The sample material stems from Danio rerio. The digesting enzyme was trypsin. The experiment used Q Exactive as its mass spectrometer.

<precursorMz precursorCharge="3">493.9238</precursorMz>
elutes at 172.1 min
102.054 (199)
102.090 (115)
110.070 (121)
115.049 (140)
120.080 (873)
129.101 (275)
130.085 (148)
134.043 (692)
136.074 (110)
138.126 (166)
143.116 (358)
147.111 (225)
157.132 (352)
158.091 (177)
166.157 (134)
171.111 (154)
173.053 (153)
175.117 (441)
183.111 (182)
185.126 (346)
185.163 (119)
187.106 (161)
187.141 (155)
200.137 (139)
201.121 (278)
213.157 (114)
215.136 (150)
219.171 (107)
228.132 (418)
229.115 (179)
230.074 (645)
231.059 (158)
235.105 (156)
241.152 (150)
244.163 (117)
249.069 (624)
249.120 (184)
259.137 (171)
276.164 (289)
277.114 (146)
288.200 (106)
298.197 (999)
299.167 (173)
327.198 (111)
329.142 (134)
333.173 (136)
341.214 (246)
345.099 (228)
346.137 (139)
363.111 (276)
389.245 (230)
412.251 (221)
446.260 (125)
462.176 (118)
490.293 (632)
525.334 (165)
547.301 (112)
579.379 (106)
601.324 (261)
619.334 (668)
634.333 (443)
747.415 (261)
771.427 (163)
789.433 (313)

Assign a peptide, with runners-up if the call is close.
1) LDFESVGLETLTR [strong]

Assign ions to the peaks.
- imm(F), 120.080
- y5, 619.334
- y4, 490.293
- y1, 175.117
- y7, 789.433
- y2, 276.164
- a2, 201.121
- y5-H2O, 601.324
- y3, 389.245
- imm(E), 102.054
- b2, 229.115
- y1-NH3, 158.091
- y2-NH3, 259.137
- y7-H2O, 771.427
Likely also present: ALLNLVGGDD, charge 2, m/z 493.76; its peaks: y1 134.043, b2 185.126, y2 249.069, y4 363.111, b4 412.251, y5 462.176, b5 525.334